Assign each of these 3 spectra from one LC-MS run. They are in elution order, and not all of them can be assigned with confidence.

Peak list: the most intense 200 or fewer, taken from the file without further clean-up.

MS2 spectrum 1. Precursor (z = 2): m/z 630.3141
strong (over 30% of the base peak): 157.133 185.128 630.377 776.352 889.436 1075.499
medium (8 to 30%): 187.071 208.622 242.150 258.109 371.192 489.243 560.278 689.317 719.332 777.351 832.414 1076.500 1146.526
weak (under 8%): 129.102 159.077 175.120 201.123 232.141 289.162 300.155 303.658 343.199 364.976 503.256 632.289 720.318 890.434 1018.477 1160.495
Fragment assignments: 175.120 [y1]; 232.141 [y2]; 489.243 [y4]; 560.278 [y5]; 689.317 [y6]; 776.352 [y7]; 889.436 [y8]; 1018.477 [y9]; 1075.499 [y10]; 1146.526 [y11]; 185.128 [b2]; 242.150 [b3]; 371.192 [b4]; 157.133 [a2]; 343.199 [a4]; 159.077 [GE-CO internal]; 187.071 [GE internal]; 201.123 [LS internal]; 258.109 [AE[Carbamidomethyl] internal]; 300.155 [GEL internal]; 777.351 [y7 M+1]; 890.434 [y8 M+1]; 1076.500 [y10 M+1]
Match: LAGELSEAAE[Carbamidomethyl]GR
Confidence: favoured

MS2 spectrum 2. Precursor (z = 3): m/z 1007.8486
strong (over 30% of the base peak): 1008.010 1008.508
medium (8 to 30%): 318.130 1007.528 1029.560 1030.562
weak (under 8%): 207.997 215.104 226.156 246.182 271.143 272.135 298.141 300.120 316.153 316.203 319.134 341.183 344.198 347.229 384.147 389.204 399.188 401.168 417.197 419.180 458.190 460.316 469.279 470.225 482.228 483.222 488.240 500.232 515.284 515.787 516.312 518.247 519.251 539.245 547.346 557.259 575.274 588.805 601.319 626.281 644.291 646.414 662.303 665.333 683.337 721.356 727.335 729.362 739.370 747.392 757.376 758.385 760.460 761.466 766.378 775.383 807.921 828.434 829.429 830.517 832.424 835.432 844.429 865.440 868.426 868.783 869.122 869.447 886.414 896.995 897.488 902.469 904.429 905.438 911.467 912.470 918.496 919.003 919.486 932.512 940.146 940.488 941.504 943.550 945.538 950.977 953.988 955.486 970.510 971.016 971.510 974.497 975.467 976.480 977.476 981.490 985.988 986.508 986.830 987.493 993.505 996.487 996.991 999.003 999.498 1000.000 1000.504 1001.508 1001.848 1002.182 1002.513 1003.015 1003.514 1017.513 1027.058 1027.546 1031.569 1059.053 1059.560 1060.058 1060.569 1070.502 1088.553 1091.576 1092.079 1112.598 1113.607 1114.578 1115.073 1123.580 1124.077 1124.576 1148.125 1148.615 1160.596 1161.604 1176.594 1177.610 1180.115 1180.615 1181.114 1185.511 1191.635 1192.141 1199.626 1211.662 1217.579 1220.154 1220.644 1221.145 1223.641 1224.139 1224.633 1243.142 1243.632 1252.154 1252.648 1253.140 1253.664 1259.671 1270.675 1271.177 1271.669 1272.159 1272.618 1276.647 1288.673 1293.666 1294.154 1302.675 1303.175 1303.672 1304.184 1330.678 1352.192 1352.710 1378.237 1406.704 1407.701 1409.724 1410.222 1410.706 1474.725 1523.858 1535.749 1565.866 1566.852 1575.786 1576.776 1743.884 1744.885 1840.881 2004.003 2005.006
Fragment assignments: 246.182 [y2]; 347.229 [y3]; 460.316 [y4]; 547.346 [y5]; 646.414 [y6]; 760.460 [y7]; 932.512 [y9]; 1029.560 [y10]; 515.284 [y10^2]; 1160.596 [y11]; 1259.671 [y12]; 1406.704 [y13]; 1535.749 [y14]; 832.424 [y15^2]; 953.988 [y17^2]; 2004.003 [y18]; 1002.513 [y18^2]; 1059.053 [y19^2]; 1123.580 [y20^2]; 1180.115 [y21^2]; 1223.641 [y22^2]; 1252.154 [y23^2]; 1302.675 [y24^2]; 1352.192 [y25^2]; 1409.724 [y26^2]; 940.146 [y26^3]; 318.130 [b3]; 417.197 [b4]; 518.247 [b5]; 575.274 [b6]; 662.303 [b7]; 775.383 [b8]; 904.429 [b9]; 1017.513 [b10]; 1114.578 [b11]; 807.921 [b15^2]; 996.487 [b18^2]; 970.510 [y18-CH4SO^2]; 993.505 [y18-H2O^2]; 1027.058 [y19-CH4SO^2]; 1091.576 [y20-CH4SO^2]; 1148.125 [y21-CH4SO^2]; 1191.635 [y22-CH4SO^2]; 1220.154 [y23-CH4SO^2]; 1243.142 [y23-H2O^2]; 1270.675 [y24-CH4SO^2]; 1293.666 [y24-H2O^2]; 300.120 [b3-H2O]; 399.188 [b4-H2O]; 500.232 [b5-H2O]; 557.259 [b6-H2O]; 644.291 [b7-H2O]; 757.376 [b8-H2O]; 886.414 [b9-H2O]; 999.498 [b10-H2O]; 987.493 [b18-H2O^2]; 1272.618 [b24-NH3^2]; 389.204 [a4]; 747.392 [a8]; 1001.848 [precursor-NH3^3]; 215.104 [DV internal]; 226.156 [PK internal]; 298.141 [TDV-H2O internal]; 316.153 [TDV internal]; 341.183 [PKD internal]; 469.279 [PKDK internal]; 483.222 [PGDNV internal]; 319.134 [b3 M+1]; 515.787 [y10^2 M+1]; 519.251 [b5 M+1]; 758.385 [b8-H2O M+1]; 761.466 [y7 M+1]; 905.438 [b9 M+1]; 940.488 [y26^3 M+1]; 971.016 [y18-CH4SO^2 M+1]; 971.510 [y18-CH4SO^2 M+2]; 996.991 [b18^2 M+1]; 1000.504 [b10-H2O M+1]; 1001.508 [b10-H2O M+2]; 1002.182 [precursor-NH3^3 M+1]; 1003.015 [y18^2 M+1]; 1003.514 [y18^2 M+2]; 1030.562 [y10 M+1]; 1031.569 [y10 M+2]; 1059.560 [y19^2 M+1]; 1060.058 [y19^2 M+2]; 1060.569 [y19^2 M+3]; 1092.079 [y20-CH4SO^2 M+1]; 1124.077 [y20^2 M+1]; 1124.576 [y20^2 M+2]; 1161.604 [y11 M+1]; 1180.615 [y21^2 M+1]; 1181.114 [y21^2 M+2]; 1192.141 [y22-CH4SO^2 M+1]; 1224.139 [y22^2 M+1]; 1224.633 [y22^2 M+2]; 1252.648 [y23^2 M+1]; 1253.140 [y23^2 M+2]; 1271.177 [y24-CH4SO^2 M+1]; 1271.669 [y24-CH4SO^2 M+2]; 1303.175 [y24^2 M+1]; 1303.672 [y24^2 M+2]; 1304.184 [y24^2 M+3]; 1407.701 [y13 M+1]; 1410.222 [y26^2 M+1]; 2005.006 [y18 M+1]
Match: TTDVTGSIELPKDKEM[Oxidation]VMPGDNVSITVK via the M+1 peak
Confidence: favoured
Runners-up: TTDVTGSIELPKDKEMVM[Oxidation]PGDNVSITVK via the M+1 peak (outside chance)
The peaks do not settle the modification site.

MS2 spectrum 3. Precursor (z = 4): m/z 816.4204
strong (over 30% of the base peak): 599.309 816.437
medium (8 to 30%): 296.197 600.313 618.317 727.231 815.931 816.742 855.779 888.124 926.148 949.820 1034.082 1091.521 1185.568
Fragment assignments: 1091.521 [y9]; 599.309 [b6]; 1185.568 [b12]; 600.313 [b6 M+1]
Match: LALEGDTGELGEVAIMSLADALDTYIPTPER via the M+2 peak
Confidence: uncertain

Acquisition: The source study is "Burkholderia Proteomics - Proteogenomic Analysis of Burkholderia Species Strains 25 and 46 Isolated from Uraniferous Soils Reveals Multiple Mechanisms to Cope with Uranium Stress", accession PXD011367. In terms of species, the sample is from Burkholderia sp. H5.7(2011). Two Burkholderia strains isolated from uranium-contaminated soil were grown in microcosms with or without uranyl nitrate to study how they cope with uranium stress. Cell proteomes from treated and untreated cultures at day 1, the time of maximum uranium depletion, were compared by label-free shotgun proteomics alongside genome sequencing. Conditions of this sample: strain: SRS-46; genome: SAMN08567954; material: cells; treatment: untreated (no uranium); dose: 0 µM uranium; time: 1 day; medium: 4 M medium with 0.04% yeast extract. Digested with trypsin. Run on Q Exactive.